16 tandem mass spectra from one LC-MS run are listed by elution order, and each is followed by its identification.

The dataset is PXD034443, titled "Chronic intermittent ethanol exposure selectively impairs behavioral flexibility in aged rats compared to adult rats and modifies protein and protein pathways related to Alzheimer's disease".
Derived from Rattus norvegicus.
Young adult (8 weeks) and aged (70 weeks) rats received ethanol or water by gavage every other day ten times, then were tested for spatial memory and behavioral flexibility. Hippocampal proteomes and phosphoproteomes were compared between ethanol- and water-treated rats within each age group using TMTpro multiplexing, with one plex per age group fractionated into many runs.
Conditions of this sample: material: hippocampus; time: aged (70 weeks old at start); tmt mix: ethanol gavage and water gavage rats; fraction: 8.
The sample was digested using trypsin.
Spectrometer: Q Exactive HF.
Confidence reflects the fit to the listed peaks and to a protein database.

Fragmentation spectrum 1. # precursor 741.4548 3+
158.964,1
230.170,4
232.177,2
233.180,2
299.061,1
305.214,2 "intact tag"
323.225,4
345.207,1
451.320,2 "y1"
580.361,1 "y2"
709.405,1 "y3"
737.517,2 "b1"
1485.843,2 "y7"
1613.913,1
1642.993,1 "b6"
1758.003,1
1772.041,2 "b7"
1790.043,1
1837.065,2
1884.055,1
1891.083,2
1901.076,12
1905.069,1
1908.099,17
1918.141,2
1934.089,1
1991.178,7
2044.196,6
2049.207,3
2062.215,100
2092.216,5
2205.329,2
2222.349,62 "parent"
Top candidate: [+304.2071]-K[+304.2071]SEQK[+304.2071]EEK[+304.2071]
Match confidence: 90%
Calculated mass: 2221.3424 Da | Share of listed intensity explained: 29% | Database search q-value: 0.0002 | Source protein: Translation initiation factor IF-2, mitochondrial (Mtif2, A0ABZ3NN93) | Neutral mass: 2221.343 Da

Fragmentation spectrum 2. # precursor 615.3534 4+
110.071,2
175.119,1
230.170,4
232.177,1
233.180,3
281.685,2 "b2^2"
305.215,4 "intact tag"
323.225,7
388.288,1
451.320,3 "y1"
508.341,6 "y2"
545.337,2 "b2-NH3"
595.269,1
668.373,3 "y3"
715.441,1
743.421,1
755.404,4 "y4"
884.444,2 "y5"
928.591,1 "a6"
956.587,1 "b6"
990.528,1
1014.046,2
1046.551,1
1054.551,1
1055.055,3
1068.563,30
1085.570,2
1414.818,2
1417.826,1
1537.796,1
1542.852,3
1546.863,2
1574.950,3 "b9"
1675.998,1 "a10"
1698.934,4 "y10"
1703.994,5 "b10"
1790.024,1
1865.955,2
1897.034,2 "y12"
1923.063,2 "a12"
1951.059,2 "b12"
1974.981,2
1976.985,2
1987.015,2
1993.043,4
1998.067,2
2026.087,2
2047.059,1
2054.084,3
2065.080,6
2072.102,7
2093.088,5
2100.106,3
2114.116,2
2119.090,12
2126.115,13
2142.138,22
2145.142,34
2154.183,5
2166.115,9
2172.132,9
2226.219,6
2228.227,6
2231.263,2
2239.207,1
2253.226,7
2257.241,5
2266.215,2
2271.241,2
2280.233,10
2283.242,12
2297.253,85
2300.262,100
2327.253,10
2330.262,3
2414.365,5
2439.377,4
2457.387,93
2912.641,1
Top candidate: [+304.2071]-TRPTPVK[+304.2071]GEESC[+57.0215]GK[+304.2071]
Match confidence: 90%
Calculated mass: 2457.3831 Da | Share of listed intensity explained: 8% | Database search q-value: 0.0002 | Neutral mass: 2457.384 Da

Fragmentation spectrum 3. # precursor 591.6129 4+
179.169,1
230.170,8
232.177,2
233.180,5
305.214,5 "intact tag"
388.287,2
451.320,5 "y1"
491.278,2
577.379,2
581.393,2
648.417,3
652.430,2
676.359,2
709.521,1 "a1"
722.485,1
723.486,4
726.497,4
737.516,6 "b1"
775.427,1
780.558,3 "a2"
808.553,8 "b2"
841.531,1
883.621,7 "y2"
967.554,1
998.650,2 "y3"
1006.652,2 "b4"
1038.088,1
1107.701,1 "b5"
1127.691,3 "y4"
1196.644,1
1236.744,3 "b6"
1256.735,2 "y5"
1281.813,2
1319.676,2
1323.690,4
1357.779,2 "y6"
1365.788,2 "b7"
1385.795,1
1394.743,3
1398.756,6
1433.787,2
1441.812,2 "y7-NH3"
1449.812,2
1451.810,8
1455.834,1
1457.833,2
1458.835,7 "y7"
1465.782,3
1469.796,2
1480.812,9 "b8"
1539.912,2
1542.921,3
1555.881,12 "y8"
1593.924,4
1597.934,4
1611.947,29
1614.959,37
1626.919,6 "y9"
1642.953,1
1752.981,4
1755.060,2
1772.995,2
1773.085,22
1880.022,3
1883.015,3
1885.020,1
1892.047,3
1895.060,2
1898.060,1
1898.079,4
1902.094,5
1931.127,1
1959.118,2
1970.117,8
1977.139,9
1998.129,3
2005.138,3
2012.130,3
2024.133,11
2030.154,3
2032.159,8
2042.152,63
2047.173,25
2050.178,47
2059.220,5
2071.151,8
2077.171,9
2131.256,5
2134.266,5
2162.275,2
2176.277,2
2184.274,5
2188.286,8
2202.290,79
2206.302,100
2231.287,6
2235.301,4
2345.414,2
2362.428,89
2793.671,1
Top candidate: [+304.2071]-K[+304.2071]APTTEEDK[+304.2071]K[+304.2071]
Match confidence: 90%
Calculated mass: 2362.4214 Da | Share of listed intensity explained: 11% | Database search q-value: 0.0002 | Source protein: Eukaryotic translation initiation factor 3 subunit C (Eif3c, B5DFC8) | Neutral mass: 2362.422 Da

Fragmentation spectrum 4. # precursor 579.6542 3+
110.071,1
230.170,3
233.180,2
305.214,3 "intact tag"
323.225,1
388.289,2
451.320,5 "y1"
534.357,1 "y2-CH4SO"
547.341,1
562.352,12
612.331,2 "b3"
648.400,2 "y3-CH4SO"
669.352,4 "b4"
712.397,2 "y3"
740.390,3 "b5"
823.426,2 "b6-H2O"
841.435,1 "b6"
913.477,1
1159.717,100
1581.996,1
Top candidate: [+304.2071]-SGYGATALNM[+15.9949]K[+304.2071]
Match confidence: 90%
Calculated mass: 1735.9424 Da | Share of listed intensity explained: 17% | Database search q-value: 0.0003 | Source protein: Reticulon 4 interacting protein 1 (Rtn4ip1, A0ABK0LH61) | Neutral mass: 1735.941 Da

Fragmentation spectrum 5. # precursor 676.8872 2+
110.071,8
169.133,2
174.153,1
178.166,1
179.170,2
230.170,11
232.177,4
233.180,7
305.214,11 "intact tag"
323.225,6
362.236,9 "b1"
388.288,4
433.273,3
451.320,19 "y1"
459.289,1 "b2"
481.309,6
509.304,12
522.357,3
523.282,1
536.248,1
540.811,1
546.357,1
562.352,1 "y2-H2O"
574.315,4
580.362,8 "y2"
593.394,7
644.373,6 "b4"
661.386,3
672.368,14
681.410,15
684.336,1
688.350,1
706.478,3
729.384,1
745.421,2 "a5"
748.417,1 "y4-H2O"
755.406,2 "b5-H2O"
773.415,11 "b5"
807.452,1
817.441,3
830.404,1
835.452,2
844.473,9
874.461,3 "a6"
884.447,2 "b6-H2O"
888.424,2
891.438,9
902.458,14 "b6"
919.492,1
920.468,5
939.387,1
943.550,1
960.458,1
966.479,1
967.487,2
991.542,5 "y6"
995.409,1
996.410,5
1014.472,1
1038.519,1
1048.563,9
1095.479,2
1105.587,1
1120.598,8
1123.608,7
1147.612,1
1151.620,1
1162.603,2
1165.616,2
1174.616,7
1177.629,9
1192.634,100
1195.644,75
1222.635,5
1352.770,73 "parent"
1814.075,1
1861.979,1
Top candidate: [+304.2071]-GPQGEEK[+304.2071]
Match confidence: 90%
Calculated mass: 1351.7593 Da | Share of listed intensity explained: 29% | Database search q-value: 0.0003 | Source protein: Protein-glutamine gamma-glutamyltransferase E (Tgm3, D4A5U3) | Neutral mass: 1351.760 Da

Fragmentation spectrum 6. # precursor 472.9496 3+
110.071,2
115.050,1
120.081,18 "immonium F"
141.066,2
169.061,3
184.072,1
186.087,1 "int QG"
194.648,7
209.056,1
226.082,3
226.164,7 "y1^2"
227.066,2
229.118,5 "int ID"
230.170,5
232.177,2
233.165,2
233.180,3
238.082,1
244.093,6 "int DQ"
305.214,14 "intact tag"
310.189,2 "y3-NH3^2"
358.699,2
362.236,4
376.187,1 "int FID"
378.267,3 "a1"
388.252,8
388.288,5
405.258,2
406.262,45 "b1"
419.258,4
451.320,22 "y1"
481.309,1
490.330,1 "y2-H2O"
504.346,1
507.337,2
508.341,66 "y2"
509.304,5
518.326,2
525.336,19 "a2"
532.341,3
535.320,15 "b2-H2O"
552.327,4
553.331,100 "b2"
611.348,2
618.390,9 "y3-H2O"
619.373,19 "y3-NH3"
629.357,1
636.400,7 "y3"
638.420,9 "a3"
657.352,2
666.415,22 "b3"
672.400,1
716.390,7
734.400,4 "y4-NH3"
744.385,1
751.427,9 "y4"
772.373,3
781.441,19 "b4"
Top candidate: [+304.2071]-TFIDQGK[+304.2071]
Match confidence: 99%
Calculated mass: 1415.8270 Da | Share of listed intensity explained: 81% | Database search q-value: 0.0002 | Source protein: GTP:AMP phosphotransferase AK3, mitochondrial (Ak3, A0A8I6G902) | Neutral mass: 1415.827 Da

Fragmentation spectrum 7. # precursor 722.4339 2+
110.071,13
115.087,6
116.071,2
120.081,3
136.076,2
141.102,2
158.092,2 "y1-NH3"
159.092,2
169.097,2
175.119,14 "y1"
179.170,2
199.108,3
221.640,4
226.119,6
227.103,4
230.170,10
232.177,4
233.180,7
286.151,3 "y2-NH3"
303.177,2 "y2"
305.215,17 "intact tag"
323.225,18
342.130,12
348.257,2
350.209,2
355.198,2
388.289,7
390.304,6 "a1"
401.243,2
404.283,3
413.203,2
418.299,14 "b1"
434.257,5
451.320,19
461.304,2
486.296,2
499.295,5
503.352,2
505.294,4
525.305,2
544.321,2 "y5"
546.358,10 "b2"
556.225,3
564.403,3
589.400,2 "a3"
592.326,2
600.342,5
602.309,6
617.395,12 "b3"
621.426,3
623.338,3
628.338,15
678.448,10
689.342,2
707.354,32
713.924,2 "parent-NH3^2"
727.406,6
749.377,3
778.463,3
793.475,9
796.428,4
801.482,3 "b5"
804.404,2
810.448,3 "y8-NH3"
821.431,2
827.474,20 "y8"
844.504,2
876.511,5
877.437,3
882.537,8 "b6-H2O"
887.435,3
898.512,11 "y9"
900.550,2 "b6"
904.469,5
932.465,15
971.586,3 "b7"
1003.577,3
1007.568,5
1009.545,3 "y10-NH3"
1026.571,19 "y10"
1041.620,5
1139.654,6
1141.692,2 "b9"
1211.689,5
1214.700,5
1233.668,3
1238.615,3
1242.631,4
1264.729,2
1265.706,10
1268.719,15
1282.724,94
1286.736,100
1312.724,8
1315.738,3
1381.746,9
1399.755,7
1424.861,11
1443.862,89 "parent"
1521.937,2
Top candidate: [+304.2071]-LQAPSVAAVQR
Match confidence: 99%
Calculated mass: 1442.8530 Da | Share of listed intensity explained: 29% | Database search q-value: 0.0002 | Source protein: G protein regulated inducer of neurite outgrowth 2 (Gprin2, D3ZH78) | Neutral mass: 1442.853 Da

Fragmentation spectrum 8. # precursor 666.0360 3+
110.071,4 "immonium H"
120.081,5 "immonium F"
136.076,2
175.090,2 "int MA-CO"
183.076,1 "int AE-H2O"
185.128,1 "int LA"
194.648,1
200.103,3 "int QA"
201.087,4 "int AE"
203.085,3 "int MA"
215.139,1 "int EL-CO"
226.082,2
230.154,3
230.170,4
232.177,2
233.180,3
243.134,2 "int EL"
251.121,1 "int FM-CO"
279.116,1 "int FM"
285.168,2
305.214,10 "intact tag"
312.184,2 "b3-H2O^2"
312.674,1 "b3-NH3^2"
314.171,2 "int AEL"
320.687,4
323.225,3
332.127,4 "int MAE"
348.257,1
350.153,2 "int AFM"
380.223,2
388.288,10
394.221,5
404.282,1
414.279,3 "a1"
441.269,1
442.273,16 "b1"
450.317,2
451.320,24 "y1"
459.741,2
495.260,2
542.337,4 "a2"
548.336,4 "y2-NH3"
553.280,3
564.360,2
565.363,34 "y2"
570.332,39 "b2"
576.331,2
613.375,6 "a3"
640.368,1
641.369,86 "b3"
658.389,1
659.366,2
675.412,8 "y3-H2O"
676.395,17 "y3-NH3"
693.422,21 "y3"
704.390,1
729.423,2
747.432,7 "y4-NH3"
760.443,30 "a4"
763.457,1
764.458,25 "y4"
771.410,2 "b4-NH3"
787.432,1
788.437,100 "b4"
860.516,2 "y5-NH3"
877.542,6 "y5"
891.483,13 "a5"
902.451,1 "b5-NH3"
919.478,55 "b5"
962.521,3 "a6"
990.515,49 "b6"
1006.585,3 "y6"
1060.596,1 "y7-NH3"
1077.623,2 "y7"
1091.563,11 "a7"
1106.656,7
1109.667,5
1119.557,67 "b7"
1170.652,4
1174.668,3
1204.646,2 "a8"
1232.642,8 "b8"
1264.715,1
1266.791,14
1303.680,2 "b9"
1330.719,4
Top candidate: [+304.2071]-HQAFMAELAQNK[+304.2071]
Match confidence: 99%
Calculated mass: 1995.0857 Da | Share of listed intensity explained: 87% | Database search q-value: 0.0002 | Neutral mass: 1995.086 Da

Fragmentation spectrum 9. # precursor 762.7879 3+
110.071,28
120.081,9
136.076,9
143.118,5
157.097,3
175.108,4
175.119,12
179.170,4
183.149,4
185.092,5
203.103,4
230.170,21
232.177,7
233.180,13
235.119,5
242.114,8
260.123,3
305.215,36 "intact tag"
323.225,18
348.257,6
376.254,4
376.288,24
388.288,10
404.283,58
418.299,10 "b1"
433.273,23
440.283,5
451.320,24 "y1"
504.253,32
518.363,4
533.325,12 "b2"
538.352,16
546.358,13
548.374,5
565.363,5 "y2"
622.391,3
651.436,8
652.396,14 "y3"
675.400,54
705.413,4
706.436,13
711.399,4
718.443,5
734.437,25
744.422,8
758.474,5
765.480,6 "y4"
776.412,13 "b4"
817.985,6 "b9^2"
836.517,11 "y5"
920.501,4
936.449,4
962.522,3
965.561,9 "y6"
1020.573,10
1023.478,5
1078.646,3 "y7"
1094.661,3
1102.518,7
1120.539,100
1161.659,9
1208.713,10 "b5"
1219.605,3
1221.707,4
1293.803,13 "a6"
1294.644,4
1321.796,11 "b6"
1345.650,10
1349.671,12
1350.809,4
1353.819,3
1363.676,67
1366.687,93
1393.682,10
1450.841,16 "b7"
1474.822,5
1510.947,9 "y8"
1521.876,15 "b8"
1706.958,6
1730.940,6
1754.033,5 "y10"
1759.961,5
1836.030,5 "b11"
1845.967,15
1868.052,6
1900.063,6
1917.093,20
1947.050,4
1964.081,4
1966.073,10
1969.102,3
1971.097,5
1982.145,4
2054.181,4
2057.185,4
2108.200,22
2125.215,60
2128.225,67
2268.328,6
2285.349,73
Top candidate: [+304.2071]-LDQDK[+304.2071]IEALSNK[+304.2071]
Match confidence: 90%
Calculated mass: 2285.3412 Da | Share of listed intensity explained: 17% | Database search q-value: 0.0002 | Source protein: TNF receptor-associated factor (Traf2, B5DFH7) | Neutral mass: 2285.342 Da

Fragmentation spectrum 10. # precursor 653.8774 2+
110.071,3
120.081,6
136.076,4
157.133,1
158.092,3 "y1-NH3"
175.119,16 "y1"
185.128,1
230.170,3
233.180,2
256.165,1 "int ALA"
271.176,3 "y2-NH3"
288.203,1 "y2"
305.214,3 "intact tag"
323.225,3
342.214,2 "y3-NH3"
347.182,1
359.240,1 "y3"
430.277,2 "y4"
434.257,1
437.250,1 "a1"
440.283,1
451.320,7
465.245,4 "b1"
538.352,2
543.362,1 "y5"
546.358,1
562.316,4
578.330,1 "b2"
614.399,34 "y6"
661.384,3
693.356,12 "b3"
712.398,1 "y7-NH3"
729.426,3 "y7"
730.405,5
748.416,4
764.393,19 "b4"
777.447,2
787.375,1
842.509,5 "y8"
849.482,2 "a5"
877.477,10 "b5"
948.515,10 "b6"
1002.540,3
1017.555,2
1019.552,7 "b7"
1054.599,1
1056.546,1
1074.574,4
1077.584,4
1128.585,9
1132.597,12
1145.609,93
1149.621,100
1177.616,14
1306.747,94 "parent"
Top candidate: [+304.2071]-C[+57.0215]LDALAALR
Match confidence: 99%
Calculated mass: 1305.7399 Da | Share of listed intensity explained: 44% | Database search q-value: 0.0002 | Source protein: Zinc finger RNA-binding protein (Zfr, Q562A2) | Neutral mass: 1305.740 Da

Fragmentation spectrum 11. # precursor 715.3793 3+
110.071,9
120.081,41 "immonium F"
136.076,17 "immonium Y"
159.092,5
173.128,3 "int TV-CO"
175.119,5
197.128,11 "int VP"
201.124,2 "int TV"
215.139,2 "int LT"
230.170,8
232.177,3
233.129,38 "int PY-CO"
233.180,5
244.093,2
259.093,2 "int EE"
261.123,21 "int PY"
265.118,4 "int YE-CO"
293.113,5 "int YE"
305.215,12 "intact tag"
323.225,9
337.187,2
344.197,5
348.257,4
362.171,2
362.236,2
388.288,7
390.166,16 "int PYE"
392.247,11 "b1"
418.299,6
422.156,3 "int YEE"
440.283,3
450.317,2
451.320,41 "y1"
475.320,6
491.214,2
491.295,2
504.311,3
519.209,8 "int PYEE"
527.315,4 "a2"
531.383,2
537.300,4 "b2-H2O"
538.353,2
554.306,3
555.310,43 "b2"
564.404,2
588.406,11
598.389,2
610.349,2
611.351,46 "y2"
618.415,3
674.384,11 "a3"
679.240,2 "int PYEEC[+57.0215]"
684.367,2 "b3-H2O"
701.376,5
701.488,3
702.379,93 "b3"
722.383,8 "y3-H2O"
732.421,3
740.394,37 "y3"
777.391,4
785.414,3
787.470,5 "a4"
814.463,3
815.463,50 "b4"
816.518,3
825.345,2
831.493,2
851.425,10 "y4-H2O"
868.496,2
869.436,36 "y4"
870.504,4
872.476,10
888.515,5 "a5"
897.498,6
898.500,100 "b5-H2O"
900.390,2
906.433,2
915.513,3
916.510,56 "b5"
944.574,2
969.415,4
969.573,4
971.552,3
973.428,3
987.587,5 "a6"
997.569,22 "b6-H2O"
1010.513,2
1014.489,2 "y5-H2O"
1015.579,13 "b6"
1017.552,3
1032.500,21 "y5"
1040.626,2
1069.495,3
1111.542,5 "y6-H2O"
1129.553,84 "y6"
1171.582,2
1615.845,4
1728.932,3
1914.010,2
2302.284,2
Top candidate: [+304.2071]-SYFLTVPYEEC[+57.0215]K[+304.2071]
Match confidence: 99%
Calculated mass: 2143.1157 Da | Share of listed intensity explained: 81% | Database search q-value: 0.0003 | Neutral mass: 2143.116 Da

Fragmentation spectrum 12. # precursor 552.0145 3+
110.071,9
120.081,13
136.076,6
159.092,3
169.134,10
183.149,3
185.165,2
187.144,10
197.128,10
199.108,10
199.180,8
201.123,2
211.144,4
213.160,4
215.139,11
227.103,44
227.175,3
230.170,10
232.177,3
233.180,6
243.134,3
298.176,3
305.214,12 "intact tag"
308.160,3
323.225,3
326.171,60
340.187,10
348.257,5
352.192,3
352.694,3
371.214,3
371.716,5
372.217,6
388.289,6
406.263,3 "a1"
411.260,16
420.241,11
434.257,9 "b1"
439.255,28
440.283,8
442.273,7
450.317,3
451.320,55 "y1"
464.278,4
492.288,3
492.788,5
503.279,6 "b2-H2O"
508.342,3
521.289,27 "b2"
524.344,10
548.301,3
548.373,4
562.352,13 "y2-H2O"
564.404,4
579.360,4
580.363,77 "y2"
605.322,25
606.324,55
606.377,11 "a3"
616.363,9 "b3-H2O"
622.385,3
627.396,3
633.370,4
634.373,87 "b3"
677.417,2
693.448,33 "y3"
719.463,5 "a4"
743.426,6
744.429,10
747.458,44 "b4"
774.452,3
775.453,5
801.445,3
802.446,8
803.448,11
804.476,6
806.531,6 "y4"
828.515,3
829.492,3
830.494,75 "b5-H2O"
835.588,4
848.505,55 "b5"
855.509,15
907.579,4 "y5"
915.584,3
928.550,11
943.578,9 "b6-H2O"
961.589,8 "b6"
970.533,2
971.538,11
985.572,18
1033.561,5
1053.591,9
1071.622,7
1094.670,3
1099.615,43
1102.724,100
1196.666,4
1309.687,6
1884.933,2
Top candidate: [+304.2071]-ESLITLIEK[+304.2071]
Match confidence: 99%
Calculated mass: 1653.0210 Da | Share of listed intensity explained: 41% | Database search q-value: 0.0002 | Source protein: Carboxypeptidase D (Cpd, Q9JHW1) | Neutral mass: 1653.022 Da

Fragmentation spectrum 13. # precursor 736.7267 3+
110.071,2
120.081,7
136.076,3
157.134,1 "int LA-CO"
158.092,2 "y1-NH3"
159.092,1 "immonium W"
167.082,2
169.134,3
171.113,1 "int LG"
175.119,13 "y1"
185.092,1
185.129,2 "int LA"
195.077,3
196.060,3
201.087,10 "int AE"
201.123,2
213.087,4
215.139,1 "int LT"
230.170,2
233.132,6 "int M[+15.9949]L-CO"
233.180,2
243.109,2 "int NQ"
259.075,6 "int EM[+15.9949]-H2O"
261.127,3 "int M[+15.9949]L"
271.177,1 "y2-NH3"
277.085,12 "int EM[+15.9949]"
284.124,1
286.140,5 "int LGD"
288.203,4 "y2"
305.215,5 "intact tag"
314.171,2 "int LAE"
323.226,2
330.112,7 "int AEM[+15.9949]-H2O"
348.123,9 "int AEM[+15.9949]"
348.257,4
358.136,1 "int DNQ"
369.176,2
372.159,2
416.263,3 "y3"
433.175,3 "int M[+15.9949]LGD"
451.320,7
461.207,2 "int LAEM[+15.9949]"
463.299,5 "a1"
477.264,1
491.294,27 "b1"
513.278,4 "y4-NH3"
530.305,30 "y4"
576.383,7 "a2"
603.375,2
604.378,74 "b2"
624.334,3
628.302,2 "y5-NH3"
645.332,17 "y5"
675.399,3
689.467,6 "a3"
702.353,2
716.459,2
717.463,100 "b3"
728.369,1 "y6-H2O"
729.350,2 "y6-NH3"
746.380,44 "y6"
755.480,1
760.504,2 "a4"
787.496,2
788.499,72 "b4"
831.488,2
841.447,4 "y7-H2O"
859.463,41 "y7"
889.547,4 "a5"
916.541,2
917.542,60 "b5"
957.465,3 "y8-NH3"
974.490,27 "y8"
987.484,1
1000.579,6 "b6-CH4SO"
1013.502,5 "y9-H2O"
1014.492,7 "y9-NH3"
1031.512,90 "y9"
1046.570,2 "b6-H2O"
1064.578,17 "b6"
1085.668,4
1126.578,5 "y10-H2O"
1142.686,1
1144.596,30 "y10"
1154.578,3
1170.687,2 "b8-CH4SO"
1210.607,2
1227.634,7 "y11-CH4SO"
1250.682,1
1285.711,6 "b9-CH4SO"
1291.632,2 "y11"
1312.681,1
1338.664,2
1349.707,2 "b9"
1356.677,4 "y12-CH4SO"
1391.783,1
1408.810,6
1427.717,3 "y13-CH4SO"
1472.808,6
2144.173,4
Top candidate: [+304.2071]-WLLAEM[+15.9949]LGDLTDNQLR
Match confidence: 99%
Calculated mass: 2207.1581 Da | Share of listed intensity explained: 89% | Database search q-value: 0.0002 | Neutral mass: 2207.158 Da

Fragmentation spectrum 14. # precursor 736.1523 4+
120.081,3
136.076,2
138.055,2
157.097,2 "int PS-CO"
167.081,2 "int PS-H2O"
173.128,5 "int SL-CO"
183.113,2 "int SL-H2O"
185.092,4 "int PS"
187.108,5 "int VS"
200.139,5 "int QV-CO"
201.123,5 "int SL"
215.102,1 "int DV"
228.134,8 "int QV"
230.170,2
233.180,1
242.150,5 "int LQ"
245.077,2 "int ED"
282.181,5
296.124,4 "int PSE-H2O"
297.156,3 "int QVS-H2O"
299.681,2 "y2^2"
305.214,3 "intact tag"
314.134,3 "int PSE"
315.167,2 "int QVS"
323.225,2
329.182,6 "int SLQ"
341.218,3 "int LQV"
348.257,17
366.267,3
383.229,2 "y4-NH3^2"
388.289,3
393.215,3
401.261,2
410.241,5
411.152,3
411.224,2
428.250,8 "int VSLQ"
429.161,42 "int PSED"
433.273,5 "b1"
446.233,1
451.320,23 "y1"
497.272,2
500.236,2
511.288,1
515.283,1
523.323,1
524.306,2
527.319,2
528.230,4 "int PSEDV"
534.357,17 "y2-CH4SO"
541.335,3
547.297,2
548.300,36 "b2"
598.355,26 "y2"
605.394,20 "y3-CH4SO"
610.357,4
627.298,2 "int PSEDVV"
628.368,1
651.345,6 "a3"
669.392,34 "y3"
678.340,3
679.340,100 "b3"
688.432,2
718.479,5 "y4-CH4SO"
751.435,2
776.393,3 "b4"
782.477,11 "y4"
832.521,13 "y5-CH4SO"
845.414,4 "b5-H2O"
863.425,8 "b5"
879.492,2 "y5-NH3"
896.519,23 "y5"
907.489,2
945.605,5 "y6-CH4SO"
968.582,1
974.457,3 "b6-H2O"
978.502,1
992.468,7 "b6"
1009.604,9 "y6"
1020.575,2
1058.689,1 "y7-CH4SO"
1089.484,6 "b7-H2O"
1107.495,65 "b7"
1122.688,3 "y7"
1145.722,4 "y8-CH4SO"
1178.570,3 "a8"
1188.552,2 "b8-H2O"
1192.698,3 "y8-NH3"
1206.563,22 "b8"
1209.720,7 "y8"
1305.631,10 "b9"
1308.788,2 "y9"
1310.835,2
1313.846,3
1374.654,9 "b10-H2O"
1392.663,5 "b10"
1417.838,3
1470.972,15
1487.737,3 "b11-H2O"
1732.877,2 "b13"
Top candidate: [+304.2071]-QDMPSEDVVSLQVSLINLAM[+15.9949]K[+304.2071]
Match confidence: 99%
Calculated mass: 2940.5797 Da | Share of listed intensity explained: 85% | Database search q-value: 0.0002 | Source protein: Vacuolar protein sorting-associated protein 35 (Vps35, A0A8I6AI89) | Neutral mass: 2940.580 Da

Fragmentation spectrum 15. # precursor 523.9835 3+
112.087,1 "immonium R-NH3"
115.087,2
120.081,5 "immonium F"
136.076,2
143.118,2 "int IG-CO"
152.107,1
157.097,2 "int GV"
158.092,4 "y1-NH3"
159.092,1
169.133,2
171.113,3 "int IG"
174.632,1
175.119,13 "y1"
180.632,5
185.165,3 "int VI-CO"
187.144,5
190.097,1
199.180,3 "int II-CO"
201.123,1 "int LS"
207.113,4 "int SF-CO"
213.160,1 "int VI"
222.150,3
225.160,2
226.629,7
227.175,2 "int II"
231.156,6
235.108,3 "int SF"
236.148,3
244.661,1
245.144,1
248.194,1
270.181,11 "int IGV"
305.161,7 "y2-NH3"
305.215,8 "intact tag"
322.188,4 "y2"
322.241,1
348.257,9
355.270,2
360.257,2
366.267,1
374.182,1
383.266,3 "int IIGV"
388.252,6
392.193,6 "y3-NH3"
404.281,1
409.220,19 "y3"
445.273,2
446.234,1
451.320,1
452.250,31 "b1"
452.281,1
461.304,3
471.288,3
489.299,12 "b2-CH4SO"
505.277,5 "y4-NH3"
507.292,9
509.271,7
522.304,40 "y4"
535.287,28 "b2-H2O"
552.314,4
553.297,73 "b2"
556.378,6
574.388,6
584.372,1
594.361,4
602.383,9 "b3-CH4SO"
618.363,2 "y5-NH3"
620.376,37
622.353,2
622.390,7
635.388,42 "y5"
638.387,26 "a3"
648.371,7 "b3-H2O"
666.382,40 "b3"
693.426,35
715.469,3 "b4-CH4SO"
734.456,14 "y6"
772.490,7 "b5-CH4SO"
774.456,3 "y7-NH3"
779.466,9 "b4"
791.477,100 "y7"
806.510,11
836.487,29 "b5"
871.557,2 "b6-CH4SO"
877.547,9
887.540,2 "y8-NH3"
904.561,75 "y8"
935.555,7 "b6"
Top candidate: [+304.2071]-M[+15.9949]TIIGVILSFR
Match confidence: 99%
Calculated mass: 1568.9285 Da | Share of listed intensity explained: 75% | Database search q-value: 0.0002 | Neutral mass: 1568.929 Da

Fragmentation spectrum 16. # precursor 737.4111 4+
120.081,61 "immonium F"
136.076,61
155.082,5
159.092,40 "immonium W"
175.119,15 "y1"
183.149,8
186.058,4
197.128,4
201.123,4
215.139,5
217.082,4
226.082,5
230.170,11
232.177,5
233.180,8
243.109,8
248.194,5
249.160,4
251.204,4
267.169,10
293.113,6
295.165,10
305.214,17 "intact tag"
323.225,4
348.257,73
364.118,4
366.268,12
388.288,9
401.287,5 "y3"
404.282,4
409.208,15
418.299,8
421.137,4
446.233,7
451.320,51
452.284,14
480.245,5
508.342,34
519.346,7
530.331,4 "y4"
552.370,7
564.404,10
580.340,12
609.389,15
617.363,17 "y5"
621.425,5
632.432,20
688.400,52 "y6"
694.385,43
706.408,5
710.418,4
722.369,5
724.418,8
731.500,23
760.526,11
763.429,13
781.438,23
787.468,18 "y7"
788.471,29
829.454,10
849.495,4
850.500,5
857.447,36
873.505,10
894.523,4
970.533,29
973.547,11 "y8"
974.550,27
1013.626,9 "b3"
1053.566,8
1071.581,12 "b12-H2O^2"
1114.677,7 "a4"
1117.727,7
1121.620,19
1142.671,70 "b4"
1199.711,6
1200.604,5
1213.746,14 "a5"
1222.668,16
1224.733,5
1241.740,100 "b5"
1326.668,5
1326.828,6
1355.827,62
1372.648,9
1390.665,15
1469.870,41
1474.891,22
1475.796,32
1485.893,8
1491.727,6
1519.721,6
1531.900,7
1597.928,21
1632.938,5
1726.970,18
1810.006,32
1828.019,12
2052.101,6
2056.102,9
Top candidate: [+304.2071]-K[+304.2071]FEEVINQETFWVASEILR
Match confidence: 95%
Calculated mass: 2945.6148 Da | Share of listed intensity explained: 28% | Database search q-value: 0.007 | Source protein: Rap guanine nucleotide exchange factor 2 (Rapgef2, F1M386) | Neutral mass: 2945.615 Da